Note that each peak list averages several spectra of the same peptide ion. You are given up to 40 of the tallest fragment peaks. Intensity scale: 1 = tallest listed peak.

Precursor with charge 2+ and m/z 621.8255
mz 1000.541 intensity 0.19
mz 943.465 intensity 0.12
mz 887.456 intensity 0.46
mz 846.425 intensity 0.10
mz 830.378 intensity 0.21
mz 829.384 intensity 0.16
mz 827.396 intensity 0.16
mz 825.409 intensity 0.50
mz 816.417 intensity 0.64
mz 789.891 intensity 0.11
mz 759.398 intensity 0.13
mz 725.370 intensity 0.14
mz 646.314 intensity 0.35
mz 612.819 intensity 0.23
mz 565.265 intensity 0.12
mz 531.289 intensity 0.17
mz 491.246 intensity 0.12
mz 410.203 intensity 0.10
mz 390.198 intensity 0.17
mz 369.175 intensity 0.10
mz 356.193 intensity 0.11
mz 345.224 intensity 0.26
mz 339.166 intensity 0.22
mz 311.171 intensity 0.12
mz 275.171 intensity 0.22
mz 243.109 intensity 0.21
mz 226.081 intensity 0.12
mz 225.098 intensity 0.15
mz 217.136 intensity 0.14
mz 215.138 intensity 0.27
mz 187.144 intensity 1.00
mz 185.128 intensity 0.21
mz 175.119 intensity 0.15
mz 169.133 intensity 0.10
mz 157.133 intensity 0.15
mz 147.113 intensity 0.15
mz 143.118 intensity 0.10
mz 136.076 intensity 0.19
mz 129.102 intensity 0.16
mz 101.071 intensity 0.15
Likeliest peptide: QNLAGIDADGLR, confident
Elemental formula: C51H87N17O19; Calculated mass: 1241.6364 Da; Cleavages seen: 8 of 11; Residues the ladder does not order: Q1-N2, A8-D9, G10-L11
Peaks accounted for: 175.12 y1, 345.22 y3, 531.29 y5, 646.31 y6, 759.40 y7, 816.42 y8, 887.46 y9, 1000.54 y10, 243.11 b2, 356.19 b3, 225.10 b2-H2O, 226.08 b2-NH3, 339.17 b3-NH3, 410.20 b4-NH3, 101.07 a1, 612.82 precursor-H2O^2+, 157.13 internal LA-CO, 185.13 internal LA

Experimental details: Species of origin: Escherichia coli. Fragmentation by HCD.